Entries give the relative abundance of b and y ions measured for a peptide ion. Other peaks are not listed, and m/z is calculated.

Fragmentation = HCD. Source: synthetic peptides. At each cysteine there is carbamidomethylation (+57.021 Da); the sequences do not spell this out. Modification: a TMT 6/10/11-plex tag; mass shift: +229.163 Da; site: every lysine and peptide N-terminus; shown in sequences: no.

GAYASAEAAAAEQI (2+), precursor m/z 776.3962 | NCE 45
132.102 11 y1
260.160 10 y2
287.192 14 b1
358.229 37 b2
521.292 59 b3
592.329 68 b4
679.361 100 b5
750.398 93 b6
879.441 78 b7
950.478 34 b8
1021.515 19 b9
1092.552 8 b10

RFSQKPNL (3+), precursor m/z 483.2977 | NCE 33
132.102 5 y1
193.639 17 b1^2
246.145 22 y2
267.173 5 b2^2
310.690 10 b3^2
343.198 100 y3
374.719 12 b4^2
386.271 7 b1
533.340 2 b2
553.348 68 b5^2
620.372 7 b3
658.896 10 b7^2
700.456 12 y4
748.430 7 b4
915.546 2 y6

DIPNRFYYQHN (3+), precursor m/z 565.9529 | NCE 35
133.061 23 y1
270.120 35 y2
345.197 41 b1
398.178 1 y3
413.243 20 b5^2
458.281 28 b2
486.777 15 b6^2
555.334 2 b3
561.242 2 y4
568.309 48 b7^2
619.789 2 y9^2
649.840 58 b8^2
669.377 3 b4
676.331 1 y10^2
713.869 100 b9^2
724.305 2 y5
782.399 3 b10^2
1135.610 2 b7
1298.673 4 b8
1426.732 1 b9

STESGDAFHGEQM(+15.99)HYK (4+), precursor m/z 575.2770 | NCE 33
338.703 29 y3^2
376.276 75 y1
412.220 8 y4^2
418.250 8 b2
425.543 67 y8^3
474.566 17 y9^3
498.245 33 y10^3
536.587 4 y11^3
539.339 100 y2
540.771 4 y6^2
547.292 33 b3
569.282 100 y7^2
581.272 25 b9^2
584.605 8 y13^3
587.256 17 b14^3
609.783 8 b10^2
634.325 8 b4
637.811 71 y8^2
641.611 4 b15^3
674.304 21 b11^2
676.398 17 y3
691.346 8 b5
711.345 17 y9^2
738.334 29 b12^2
746.864 8 y10^2
806.373 62 b6
811.851 21 b13^2
877.410 46 b7
1024.479 29 b8

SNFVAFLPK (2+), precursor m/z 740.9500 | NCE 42
317.202 24 b1
376.276 22 y1
431.245 31 b2
473.328 100 y2
578.314 37 b3
586.413 9 y3
677.382 28 b4
733.481 4 y4
748.419 36 b5
804.518 5 y5
895.488 17 b6
903.586 1 y6
1008.572 4 b7

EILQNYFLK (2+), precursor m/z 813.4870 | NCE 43
359.213 100 b1
376.276 42 y1
472.297 50 b2
489.360 20 y2
585.381 27 b3
636.428 14 y3
713.440 17 b4
827.482 16 b5
913.534 5 y5
990.546 6 b6
1041.593 2 y6
1137.614 3 b7
1154.677 2 y7
1250.698 1 b8

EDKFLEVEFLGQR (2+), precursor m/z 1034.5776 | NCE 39
175.119 58 y1
303.178 8 y2
359.213 23 b1
360.199 21 y3
473.283 14 y4
474.240 64 b2
610.850 58 b6^2
620.352 69 y5
660.384 29 b7^2
724.906 100 b8^2
749.394 15 y6
797.961 79 y11^2
798.440 84 b9^2
831.498 18 b3
848.462 38 y7
854.982 11 b10^2
855.475 24 y12^2
883.492 7 b11^2
947.522 11 b12^2
977.505 16 y8
978.566 20 b4
1090.589 16 y9
1091.650 16 b5
1220.693 24 b6
1237.658 15 y10
1319.761 7 b7
1448.804 11 b8
1594.915 8 y11
1708.956 2 b10
1709.942 4 y12
1894.036 2 b12

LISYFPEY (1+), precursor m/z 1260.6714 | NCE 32
343.254 79 b1
408.177 20 y3
456.338 72 b2
543.370 100 b3
555.245 7 y4
706.434 99 b4
853.502 67 b5
1079.597 6 b7

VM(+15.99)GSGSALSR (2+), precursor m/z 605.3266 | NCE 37
175.119 100 y1
262.151 12 y2
329.239 84 b1
375.235 6 y3
446.272 19 y4
476.274 6 b2
533.304 6 y5
590.326 22 y6
620.328 6 b4
677.358 14 y7
734.379 45 y8
764.381 17 b6
835.418 49 b7
881.415 22 y9
948.502 22 b8
1035.534 14 b9